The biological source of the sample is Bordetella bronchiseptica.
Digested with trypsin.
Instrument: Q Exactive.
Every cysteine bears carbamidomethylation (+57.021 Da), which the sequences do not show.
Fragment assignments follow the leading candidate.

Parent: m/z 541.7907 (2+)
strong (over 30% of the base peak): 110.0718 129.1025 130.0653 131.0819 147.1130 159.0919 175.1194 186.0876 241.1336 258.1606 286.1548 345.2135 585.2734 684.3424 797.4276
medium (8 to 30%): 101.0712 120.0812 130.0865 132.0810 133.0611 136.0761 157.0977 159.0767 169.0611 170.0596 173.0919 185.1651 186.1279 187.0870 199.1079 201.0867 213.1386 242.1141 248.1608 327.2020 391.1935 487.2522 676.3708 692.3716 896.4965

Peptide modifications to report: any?
Negative.

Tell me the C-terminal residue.
That is arginine (R).

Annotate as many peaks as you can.
y1 = 175.12, y3 = 391.19, y5 = 585.27, y6 = 684.34, y7 = 797.43, y8 = 896.50, b2 = 286.15, a2 = 258.16, immonium H = 110.07, immonium W = 159.09

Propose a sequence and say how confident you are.
WVLVGHSER [99%]

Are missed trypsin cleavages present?
No.

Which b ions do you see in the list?
b2.

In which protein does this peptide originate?
Triosephosphate isomerase (tpiA, Q7WCQ5), residues 94 to 102.

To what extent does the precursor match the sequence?
The expected m/z is 541.7907, making the error 0.0 ppm.